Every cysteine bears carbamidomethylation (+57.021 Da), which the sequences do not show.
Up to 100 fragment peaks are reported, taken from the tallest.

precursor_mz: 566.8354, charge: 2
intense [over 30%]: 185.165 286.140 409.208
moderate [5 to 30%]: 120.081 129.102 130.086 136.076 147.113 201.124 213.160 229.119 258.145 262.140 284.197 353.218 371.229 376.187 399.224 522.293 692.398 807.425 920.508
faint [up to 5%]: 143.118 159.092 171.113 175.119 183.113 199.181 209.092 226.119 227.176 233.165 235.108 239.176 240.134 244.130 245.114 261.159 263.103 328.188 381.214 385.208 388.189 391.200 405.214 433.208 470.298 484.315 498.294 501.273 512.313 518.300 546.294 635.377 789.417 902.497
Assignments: 147.113 y1; 262.140 y2; 409.208 y3; 522.293 y4; 635.377 y5; 692.398 y6; 807.425 y7; 920.508 y8; 213.160 b2; 498.294 b5; 129.102 y1-H2O; 130.086 y1-NH3; 244.130 y2-H2O; 245.114 y2-NH3; 391.200 y3-H2O; 789.417 y7-H2O; 902.497 y8-H2O; 185.165 a2; 470.298 a5; 143.118 int. GI-CO; 171.113 int. GI; 199.181 int. II-CO; 201.124 int. ID-CO; 227.176 int. II; 229.119 int. ID; 233.165 int. IF-CO; 235.108 int. FD-CO; 261.159 int. IF; 263.103 int. FD; 284.197 int. GII; 286.140 int. IDG; 328.188 int. VID; 376.187 int. IFD; 385.208 int. VIDG; 399.224 int. IDGI; 120.081 immonium F
Possible peptides: {"LVIDGIIFDK": "near certain, 99%"}
Mass error: +2.0 ppm
Backbone bonds with an ion: 8 of 9
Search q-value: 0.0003
Protein: DUF1565 domain-containing protein (TDE_2210, Q73KK8)
Position in protein: 130-139
Taxon: Treponema denticola
Observed mass: 1131.656 Da

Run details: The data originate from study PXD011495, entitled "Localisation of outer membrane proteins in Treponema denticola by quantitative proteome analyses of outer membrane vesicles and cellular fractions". Biological source: Treponema denticola ATCC 35405. Conditions of this sample: strain: ATCC 35405. Cleavage enzyme: trypsin. Instrument: Q Exactive (fragmentation by HCD).